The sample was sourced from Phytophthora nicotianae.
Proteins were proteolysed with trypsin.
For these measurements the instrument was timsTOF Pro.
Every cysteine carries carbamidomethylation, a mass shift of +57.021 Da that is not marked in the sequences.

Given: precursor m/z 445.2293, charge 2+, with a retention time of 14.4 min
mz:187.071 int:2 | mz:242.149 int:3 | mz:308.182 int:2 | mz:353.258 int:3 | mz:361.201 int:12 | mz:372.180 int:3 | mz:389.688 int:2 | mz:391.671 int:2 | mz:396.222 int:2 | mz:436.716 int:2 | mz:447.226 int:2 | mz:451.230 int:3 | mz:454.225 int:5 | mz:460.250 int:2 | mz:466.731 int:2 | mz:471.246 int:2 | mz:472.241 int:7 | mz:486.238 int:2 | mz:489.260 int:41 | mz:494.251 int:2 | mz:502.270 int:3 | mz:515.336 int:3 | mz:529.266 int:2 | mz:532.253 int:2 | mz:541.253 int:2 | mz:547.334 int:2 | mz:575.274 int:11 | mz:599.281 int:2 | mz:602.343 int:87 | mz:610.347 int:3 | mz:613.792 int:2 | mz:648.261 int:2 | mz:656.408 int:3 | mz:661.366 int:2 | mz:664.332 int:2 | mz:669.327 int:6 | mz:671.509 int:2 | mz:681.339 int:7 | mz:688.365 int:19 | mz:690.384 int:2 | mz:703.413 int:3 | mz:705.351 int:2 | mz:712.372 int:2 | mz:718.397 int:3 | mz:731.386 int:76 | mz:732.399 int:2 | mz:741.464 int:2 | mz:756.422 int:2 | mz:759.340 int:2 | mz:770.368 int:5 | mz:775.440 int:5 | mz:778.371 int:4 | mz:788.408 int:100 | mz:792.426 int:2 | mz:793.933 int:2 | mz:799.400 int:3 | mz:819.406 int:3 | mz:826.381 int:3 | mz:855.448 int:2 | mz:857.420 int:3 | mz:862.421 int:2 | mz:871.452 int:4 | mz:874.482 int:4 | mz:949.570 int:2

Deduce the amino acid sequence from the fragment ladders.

The precursor at m/z 445.2293, charge 2+, has a neutral mass of 888.444 Da.

The y series is read from the C-terminus and starts from water plus a proton (19.018):
y2 361.201: +342.183 = a gap that may be R + W (this step gives no order)
y3 489.260: +128.059 = Q
y4 602.343: +113.083 = L/I
y5 731.386: +129.043 = E
y6 788.408: +57.022 = G
Gap from the last y ion to MH+: 101.04 = T

Putting the steps together: TGELQ<gap 342.183>. This is not a full sequence. Read L as L or I.

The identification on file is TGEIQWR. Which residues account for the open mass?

WR accounts for the 342.183 gap (calc. 342.180).
Calculated mass 888.445 Da; observed 888.444 Da.

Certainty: 99%
Peak labels:
187.071 int. GE
242.149 int. IQ
361.201 y2
436.716 precursor-17(2+)
471.246 y3-18
489.260 y3
529.266 b5
602.343 y4
731.386 y5
788.408 y6